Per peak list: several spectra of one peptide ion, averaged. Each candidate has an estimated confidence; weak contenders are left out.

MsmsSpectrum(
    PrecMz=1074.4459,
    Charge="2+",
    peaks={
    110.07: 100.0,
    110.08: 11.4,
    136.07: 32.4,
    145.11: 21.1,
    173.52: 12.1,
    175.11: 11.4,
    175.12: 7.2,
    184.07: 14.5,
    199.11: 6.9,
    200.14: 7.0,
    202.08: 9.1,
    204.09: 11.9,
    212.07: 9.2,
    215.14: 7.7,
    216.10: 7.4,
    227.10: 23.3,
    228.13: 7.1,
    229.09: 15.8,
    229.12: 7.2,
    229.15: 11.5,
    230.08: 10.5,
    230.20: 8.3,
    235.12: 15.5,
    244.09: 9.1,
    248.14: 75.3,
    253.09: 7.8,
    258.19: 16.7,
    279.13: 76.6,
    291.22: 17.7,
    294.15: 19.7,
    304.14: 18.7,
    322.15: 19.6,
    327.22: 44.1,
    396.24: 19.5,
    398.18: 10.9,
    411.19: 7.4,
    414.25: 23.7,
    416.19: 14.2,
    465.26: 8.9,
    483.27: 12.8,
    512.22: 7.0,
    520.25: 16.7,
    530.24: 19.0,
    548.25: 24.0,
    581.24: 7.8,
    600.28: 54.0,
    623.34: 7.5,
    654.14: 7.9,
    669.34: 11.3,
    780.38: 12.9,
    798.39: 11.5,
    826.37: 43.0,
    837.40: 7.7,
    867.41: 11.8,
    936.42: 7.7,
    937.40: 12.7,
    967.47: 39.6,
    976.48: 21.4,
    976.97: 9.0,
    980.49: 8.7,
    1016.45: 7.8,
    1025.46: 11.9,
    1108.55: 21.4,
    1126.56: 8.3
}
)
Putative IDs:
1. (+144.10)-LS(+79.97)SS(+79.97)WESLQPEPSHPY (prob. 55%)
2. (+144.10)-LS(+79.97)SSWES(+79.97)LQPEPSHPY (prob. 30%)
3. (+144.10)-LSS(+79.97)S(+79.97)WESLQPEPSHPY (prob. 5%)
Fragment matches for the leading candidate: 110.07 immonium H | 136.07 immonium Y | 145.11 whole tag | 230.20 a1 | 258.19 b1 | 279.13 y2 | 304.14 int(PSH-H2O) | 322.15 int(PSH) | 327.22 b2-H3PO4 | 398.18 y3-H2O | 411.19 int(PEPS) | 414.25 b3-H3PO4 | 416.19 y3 | 512.22 b3 | 548.25 int(PEPSH) | 581.24 b4-H3PO4 | 600.28 y5 | 826.37 y7 | 936.42 y8-H2O | 937.40 y8-NH3 | 1025.46 parent-H3PO4 2+

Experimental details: The material is from Plasmodium falciparum. The spectra were recorded with HCD fragmentation.